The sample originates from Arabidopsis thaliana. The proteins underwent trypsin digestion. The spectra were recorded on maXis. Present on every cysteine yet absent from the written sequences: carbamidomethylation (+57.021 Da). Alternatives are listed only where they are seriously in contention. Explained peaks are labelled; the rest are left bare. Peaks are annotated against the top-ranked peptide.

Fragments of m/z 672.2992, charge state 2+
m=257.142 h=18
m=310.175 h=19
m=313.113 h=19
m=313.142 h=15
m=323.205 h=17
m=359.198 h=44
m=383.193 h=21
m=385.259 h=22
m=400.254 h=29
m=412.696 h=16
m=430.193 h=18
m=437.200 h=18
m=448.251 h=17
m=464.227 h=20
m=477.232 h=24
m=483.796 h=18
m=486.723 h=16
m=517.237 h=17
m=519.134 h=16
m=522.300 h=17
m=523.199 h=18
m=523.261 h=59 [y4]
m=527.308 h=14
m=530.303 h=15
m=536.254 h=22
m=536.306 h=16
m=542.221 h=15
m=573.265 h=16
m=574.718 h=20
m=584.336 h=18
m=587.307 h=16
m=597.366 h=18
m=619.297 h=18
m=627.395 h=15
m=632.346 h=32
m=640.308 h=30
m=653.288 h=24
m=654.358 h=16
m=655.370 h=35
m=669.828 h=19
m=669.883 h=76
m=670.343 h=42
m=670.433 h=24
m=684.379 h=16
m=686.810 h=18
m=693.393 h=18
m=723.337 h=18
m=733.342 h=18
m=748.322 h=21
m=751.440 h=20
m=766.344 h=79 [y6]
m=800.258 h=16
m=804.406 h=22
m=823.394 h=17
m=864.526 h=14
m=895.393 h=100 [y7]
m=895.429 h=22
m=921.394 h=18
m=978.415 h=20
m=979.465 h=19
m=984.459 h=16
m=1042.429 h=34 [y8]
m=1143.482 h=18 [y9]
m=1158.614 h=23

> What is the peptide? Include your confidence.
SLTM(ox)ENENFSR (prob. 0.99)